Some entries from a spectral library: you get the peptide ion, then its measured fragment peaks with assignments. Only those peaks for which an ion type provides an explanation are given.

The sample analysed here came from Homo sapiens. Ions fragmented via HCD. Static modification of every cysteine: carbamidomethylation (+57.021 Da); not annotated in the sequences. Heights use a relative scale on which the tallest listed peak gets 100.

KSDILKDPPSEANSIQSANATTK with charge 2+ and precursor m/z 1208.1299
129.10	1	y1-18
202.08	2	int NS
313.16	2	b3-18
331.17	2	b3
420.24	2	y4
444.25	9	b4
529.34	3	a5
534.29	4	y5
557.33	14	b5
685.43	25	b6
692.37	4	y7
782.45	48	b7-18
800.46	96	b7
808.40	3	y16^2
808.91	3	y16^2 M+1
820.43	8	y8
1034.03	7	b20^2
1043.05	7	y20^2
1199.12	9	precursor-18^2
1199.63	22	precursor-17^2
1205.63	7	y12
1210.64	4	b11
1597.81	4	y16-18
1598.80	11	y16-17
1615.81	100	y16
1730.84	14	y17
1858.92	3	y18
Reliability: confident

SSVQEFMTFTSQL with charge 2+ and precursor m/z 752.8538
120.08	94	Imm-F
132.10	7	y1
242.15	100	y2-18
243.13	71	y2-17
256.13	77	b3-18
260.16	76	y2
274.14	14	b3
299.14	18	int TSQ-18
317.15	34	int TSQ
329.18	6	y3-18
330.17	37	y3-17
332.16	15	int TFT-18
347.19	60	y3
350.17	17	int TFT
357.18	14	int VQE
385.17	13	b4-17
402.20	18	b4
405.18	25	int QEF
430.23	11	y4-18
431.22	18	y4-17
448.24	50	y4
464.21	19	int FTSQ
481.21	7	int MTFT
513.23	30	b5-18
531.25	38	b5
536.22	6	int QEFM
577.30	13	y5-18
595.31	34	y5
660.30	29	b6-18
696.36	48	y6
791.35	16	b7-18
809.35	21	b7
827.40	19	y7
892.39	14	b8-18
910.40	12	b8
1039.45	15	b9-18
Reliability: confident

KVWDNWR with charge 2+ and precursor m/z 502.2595
158.09	2	y1-17
159.09	3	Imm-W
175.12	28	y1
210.16	6	b2-18
211.14	7	b2-17
228.17	8	b2
344.17	3	y2-17
361.20	7	y2
401.18	2	int VWD
458.21	6	y3-17
475.24	55	y3
493.75	6	precursor-17^2
590.27	20	y4
759.33	3	y5-17
776.35	100	y5
875.42	46	y6
Reliability: confident